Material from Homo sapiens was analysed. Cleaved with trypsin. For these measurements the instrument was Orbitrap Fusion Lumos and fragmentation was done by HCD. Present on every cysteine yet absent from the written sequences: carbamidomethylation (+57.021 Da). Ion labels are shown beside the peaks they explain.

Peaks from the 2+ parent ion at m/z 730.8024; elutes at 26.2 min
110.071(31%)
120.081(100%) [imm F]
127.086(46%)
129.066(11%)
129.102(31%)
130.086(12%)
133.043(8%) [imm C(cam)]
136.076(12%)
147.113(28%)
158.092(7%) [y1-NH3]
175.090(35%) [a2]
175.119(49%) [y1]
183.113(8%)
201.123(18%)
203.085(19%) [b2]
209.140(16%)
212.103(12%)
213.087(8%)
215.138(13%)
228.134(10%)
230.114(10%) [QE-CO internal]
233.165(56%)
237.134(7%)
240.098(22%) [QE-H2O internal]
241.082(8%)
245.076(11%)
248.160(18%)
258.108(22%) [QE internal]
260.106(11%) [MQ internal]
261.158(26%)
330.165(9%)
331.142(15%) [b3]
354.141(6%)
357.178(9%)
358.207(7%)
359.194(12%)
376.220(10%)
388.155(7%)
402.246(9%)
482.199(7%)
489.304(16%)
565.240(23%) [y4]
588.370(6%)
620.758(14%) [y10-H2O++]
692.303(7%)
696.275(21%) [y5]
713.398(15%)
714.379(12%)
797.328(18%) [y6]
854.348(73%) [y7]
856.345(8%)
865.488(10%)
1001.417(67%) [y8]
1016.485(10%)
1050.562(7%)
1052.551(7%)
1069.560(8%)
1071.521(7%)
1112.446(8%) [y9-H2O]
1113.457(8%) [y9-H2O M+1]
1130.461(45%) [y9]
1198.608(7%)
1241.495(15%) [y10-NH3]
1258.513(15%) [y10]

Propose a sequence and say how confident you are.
{"AMQEFGTMCTER": "99%"}

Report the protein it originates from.
E3 ubiquitin-protein ligase listerin (LTN1, O94822), residues 83 to 94.